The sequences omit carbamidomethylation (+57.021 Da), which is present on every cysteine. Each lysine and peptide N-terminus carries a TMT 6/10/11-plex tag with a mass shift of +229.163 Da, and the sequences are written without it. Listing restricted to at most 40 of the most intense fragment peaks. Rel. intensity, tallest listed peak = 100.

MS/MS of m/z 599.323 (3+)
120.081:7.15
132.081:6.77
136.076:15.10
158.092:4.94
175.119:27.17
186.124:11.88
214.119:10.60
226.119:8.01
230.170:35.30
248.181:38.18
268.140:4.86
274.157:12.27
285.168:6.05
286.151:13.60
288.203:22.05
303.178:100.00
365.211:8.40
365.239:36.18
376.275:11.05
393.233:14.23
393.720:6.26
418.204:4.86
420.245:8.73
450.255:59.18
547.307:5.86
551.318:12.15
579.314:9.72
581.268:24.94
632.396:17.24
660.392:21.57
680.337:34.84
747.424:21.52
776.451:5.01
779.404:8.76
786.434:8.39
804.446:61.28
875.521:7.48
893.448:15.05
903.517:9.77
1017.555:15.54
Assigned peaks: 136.076 [immonium Y] | 158.092 [y(1)-NH3] | 175.119 [y(1)] | 186.124 [int. VN-CO] | 214.119 [int. VN] | 230.170 [intact tag] | 285.168 [y(2)-H2O] | 286.151 [y(2)-NH3] | 303.178 [y(2)] | 365.239 [a(1)] | 393.233 [b(1)] | 418.204 [y(3)] | 450.255 [b(2)] | 547.307 [b(3)] | 581.268 [y(4)] | 632.396 [a(4)] | 660.392 [b(4)] | 680.337 [y(5)] | 747.424 [b(5)] | 776.451 [a(6)] | 779.404 [y(6)] | 786.434 [b(6)-H2O] | 804.446 [b(6)] | 875.521 [a(7)] | 893.448 [y(7)] | 903.517 [b(7)] | 1017.555 [b(8)]
Interpretation: YGPLSGVNVVYDQR [almost certain, 99%]
PTMs: only the fixed ones | Chemical formula: C78[13C]4H127N20[15N]O24 | Calculated mass: 1794.9467 Da | Intensity explained: 79%

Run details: Organism: Homo sapiens. Recorded for this sample: material: lung tissue; clinical group: never-smoker lung adenocarcinoma without EGFR or ALK alteration; extract: tryptic peptides, high-pH reversed-phase fraction, global proteome; fraction: 5. Digestion protease: trypsin. Instrument used: Q Exactive. Fragmentation used: HCD.